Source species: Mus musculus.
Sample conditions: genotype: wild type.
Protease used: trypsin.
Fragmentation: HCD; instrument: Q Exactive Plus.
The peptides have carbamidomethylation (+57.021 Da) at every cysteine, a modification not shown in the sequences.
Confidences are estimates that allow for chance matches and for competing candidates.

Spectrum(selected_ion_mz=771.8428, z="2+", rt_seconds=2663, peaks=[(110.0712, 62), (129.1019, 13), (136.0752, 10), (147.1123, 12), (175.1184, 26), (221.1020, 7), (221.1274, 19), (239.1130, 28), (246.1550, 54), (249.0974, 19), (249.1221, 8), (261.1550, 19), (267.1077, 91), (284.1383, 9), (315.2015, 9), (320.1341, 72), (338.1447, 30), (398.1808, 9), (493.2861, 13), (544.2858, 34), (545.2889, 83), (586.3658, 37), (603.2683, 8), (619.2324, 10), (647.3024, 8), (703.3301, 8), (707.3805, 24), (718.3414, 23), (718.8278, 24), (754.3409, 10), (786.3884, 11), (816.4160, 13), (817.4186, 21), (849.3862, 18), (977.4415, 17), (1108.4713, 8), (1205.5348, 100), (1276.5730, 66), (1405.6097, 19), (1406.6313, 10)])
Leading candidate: HEAPMQMASAQDAR
Confidence: 0.99
Chemical formula: C61H99N21O22S2
Backbone bonds with an ion: 9 of 13
From protein: Ras-related protein Rab-3C (Rab3c, P62823)
Location: 3-16
Species: Mus musculus
Measured neutral mass: 1541.671 Da
Order not fixed by the main ion series: P4-M5, S9-D12
Assigned peaks:
imm. H: 110.0712
y1: 175.1184
a2: 239.1130
y2: 246.1550
b2-H2O: 249.0974
b2: 267.1077
b3-H2O: 320.1341
b3: 338.1447
y11++: 603.2683
y6: 647.3024
y7: 718.3414
y8: 849.3862
y9: 977.4415
y11: 1205.5348
y12: 1276.5730
y13: 1405.6097